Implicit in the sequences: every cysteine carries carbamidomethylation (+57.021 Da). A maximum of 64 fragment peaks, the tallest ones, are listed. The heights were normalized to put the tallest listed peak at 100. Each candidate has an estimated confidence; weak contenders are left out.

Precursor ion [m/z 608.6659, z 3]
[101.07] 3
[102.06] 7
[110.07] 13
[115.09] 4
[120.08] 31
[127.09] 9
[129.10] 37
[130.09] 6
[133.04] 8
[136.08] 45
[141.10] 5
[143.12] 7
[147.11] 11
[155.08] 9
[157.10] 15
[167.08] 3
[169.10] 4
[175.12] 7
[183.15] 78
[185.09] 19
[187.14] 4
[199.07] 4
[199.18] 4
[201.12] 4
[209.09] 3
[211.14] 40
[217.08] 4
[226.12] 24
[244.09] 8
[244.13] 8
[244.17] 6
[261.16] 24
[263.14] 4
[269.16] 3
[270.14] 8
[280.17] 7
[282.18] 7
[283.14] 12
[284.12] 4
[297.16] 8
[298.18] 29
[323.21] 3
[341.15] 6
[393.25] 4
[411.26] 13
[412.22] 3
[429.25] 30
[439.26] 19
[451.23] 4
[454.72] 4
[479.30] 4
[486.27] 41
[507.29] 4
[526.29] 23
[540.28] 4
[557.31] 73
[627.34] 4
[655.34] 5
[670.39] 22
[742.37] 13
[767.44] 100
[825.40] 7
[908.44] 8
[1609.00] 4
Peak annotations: 147.11 = y1 +K, 261.16 = y2 +N, 429.25 = y4 +PA, 486.27 = y5 +G, 557.31 = y6 +A, 670.39 = y7 +L, 767.44 = y8 +P, 185.09 = b2 +SP, 298.18 = b3 +L, 411.26 = b4 +L, 526.29 = b5 +D, 627.34 = b6 +T, 742.37 = b7 +D, 129.10 = y1-H2O, 130.09 = y1-NH3, 244.13 = y2-NH3, 412.22 = y4-NH3, 540.28 = y6-NH3, 167.08 = b2-H2O, 280.17 = b3-H2O, 393.25 = b4-H2O, 825.40 = b8-H2O, 157.10 = a2, 127.09 = int GP-CO, 141.10 = int PA-CO, 155.08 = int GP, 169.10 = int PA, 183.15 = int PL-CO, 199.07 = int DT-H2O, 211.14 = int PL, 217.08 = int DT, 226.12 = int AGP, 282.18 = int PLA, 283.14 = int PAN, 297.16 = int AGPA, 439.26 = int PLLD, 507.29 = int PLAGPA, 655.34 = int PLLDTD
Assignment: SPLLDTDTTIPLAGPANK (confidence 0.99)
Chemical formula: C80H134N20O28
Calculated mass: 1822.9676 Da
Intensity explained: 78%
Bonds covered: 13 of 17
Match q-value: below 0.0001
Measured neutral mass: 1822.976 Da

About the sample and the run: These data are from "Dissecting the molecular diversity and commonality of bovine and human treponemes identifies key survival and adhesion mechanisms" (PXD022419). The sample: material: cell pellet. Digestion of the proteins employed trypsin. Instrument for these spectra: Q Exactive.